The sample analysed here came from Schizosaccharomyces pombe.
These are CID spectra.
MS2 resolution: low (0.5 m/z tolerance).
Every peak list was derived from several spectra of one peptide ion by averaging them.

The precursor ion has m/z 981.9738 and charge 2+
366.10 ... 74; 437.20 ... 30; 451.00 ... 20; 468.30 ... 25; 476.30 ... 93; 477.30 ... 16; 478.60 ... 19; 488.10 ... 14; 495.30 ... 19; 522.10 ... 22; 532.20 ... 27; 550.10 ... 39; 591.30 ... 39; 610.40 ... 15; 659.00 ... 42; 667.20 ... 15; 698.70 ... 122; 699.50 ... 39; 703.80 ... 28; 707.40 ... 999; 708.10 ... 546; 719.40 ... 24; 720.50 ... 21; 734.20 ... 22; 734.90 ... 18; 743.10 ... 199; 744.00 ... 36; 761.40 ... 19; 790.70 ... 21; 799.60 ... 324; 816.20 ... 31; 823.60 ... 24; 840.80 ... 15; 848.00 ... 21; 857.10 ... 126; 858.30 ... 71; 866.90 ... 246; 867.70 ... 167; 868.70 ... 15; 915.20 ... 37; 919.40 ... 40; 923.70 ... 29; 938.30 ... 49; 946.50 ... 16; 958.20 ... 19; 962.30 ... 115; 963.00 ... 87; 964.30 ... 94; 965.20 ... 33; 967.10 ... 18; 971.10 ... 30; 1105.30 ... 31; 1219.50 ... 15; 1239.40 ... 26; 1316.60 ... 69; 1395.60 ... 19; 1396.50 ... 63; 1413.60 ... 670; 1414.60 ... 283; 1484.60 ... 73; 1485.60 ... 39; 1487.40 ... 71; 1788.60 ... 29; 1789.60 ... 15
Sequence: SYDIAPPNGESLKDTAER
Match probability: 99%
Could also be: none found
Calculated monoisotopic mass: 1961.9330 Da | Explained intensity: 63% | Backbone bonds with an ion: 12 of 17 | Protein match: Phosphoglycerate mutase (gpm1, P36623) | Protein positions: 122-139
Ion assignments:
476.30 y(4)
591.30 y(5)
719.40 y(6)
919.40 y(8)
1316.60 y(12)
1413.60 y(13)
707.40 y(13)++
1484.60 y(14)
743.10 y(14)++
799.60 y(15)++
857.10 y(16)++
938.30 y(17)++
366.10 b(3)
550.10 b(5)
858.30 b(8)
915.20 b(9)
1395.60 y(13)-H2O
1396.50 y(13)-NH3
848.00 y(16)-H2O++
532.20 b(5)-H2O
451.00 a(4)
522.10 a(5)
698.70 y(13)-H2O++ or y(13)-NH3++
477.30 y(4) iso1
1414.60 y(13) iso1
1485.60 y(14) iso1